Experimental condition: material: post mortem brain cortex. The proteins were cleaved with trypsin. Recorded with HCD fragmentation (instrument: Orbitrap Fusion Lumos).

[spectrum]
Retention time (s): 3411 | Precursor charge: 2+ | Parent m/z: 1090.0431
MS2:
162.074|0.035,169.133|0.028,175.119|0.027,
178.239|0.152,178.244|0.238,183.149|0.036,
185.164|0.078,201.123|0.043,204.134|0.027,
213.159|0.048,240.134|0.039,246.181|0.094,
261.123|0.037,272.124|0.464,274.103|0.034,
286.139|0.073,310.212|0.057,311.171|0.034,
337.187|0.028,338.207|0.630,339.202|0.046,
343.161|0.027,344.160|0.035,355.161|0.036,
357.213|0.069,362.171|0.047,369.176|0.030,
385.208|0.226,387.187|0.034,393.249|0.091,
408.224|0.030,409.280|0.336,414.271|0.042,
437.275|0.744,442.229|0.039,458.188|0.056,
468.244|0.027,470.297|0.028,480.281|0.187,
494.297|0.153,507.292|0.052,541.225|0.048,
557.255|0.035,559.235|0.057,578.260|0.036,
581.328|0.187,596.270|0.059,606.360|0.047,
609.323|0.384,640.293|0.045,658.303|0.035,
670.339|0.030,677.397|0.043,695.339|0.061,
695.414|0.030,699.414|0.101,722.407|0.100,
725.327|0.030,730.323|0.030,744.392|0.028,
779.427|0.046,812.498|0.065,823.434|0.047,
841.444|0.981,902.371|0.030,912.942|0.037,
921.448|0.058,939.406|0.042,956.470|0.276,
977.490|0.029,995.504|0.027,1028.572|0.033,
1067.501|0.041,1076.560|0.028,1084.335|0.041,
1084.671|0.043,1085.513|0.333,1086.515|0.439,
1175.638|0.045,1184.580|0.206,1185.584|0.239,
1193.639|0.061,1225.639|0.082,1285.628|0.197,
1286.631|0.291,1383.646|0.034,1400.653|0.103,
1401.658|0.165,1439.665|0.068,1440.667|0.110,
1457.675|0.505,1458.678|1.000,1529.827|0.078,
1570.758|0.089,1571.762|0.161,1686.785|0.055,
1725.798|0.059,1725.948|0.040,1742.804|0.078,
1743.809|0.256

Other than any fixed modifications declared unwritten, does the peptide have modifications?
Yes, this peptide has cyclisation to pyroglutamate on the N-terminus.

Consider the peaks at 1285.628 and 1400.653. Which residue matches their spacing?
That is a gap of 115.025, so it matches aspartate (D) (residue mass 115.027).

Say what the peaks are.
246.181 y2 +VK, 393.249 y3 +F, 480.281 y4 +S, 581.328 y5 +T, 744.392 y6 +Y, 841.444 y7 +P, 956.470 y8 +D, 1085.513 y9 +E, 1184.580 y10 +V, 1285.628 y11 +T, 1400.653 y12 +D, 1457.675 y13 +G, 1570.758 y14 +I, 1742.804 y16 +GD, 921.448 y17²⁺ +V, 338.207 b3 +[Gln->pyro-Glu]-QIL, 437.275 b4 +V, 494.297 b5 +G, 609.323 b6 +D, 722.407 b7 +I, 779.427 b8 +G, 995.504 b10 +DT, 823.434 y7-H2O, 1067.501 y9-H2O, 1439.665 y13-H2O, 977.490 b10-H2O, 1076.560 b11-H2O, 310.212 a3, 409.280 a4, 185.164 internal LV-CO, 201.123 internal TV, 213.159 internal LV, 261.123 internal PY, 272.124 internal VGD, 274.103 internal GDT, 286.139 internal GDI, 343.161 internal GDIG, 344.160 internal PYT-H2O, 362.171 internal PYT, 385.208 internal LVGD, 387.187 internal IGDT, 596.270 internal PYTSF, 695.339 internal PYTSFV, 1086.515 y9 M+1, 1185.584 y10 M+1, 1286.631 y11 M+1, 1401.658 y12 M+1, 1440.667 y13-H2O M+1, 1571.762 y14 M+1

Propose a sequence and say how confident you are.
{"[Gln->pyro-Glu]-QILVGDIGDTVEDPYTSFVK": "near certain, 99%"}

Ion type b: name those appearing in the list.
b3, b4, b5, b6, b7, b8 and b10.